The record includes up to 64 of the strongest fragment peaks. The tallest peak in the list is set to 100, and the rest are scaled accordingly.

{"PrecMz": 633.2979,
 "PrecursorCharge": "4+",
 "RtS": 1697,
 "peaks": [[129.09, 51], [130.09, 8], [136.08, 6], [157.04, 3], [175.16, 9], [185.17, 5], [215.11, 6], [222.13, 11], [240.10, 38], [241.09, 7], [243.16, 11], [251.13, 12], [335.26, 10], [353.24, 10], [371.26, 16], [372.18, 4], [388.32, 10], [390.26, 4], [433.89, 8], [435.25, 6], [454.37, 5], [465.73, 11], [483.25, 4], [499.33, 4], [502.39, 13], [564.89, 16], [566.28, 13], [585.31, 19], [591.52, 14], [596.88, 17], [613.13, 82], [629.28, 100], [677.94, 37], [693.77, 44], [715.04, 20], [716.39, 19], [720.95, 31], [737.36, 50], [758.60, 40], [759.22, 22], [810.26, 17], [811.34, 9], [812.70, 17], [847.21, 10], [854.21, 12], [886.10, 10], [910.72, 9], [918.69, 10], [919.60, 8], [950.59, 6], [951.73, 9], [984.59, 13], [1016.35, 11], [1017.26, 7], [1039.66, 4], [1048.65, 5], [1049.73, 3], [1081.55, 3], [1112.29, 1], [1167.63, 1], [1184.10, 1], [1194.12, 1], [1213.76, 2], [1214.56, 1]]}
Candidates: {"EKLEMEM[Oxidation]EAARHEHQVMLM[Oxidation]R": "tentative", "EKLEM[Oxidation]EMEAARHEHQVMLM[Oxidation]R": "tentative", "EKLEMEM[Oxidation]EAARHEHQVM[Oxidation]LMR": "speculative"}
The peaks do not settle the modification site.
Protein match: Non-POU domain-containing octamer-binding protein (NONO, Q15233); Position in protein: 294-313
Peak identities, taking the likeliest candidate: 157.04 = y1-H2O+; 175.16 = y1+; 240.10 = b2-H2O+; 251.13 = b4++; 353.24 = b3-H2O+; 371.26 = b3+; 372.18 = b3+ isotope; 435.25 = y3+; 454.37 = b7++; 465.73 = y7++; 483.25 = b4-NH3+; 566.28 = y4+; 677.94 = y16+++; 720.95 = y17+++; 737.36 = b18+++; 758.60 = y18+++; 812.70 = y13++; 886.10 = y14++; 950.59 = y15++; 1016.35 = y16++; 1039.66 = b17-H2O++; 1048.65 = b17++

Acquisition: The biological source of the sample is Homo sapiens. Cleavage enzyme: trypsin. MS instrument: Orbitrap Fusion | fragmentation: HCD. Fragment m/z values are accurate only to about 0.5.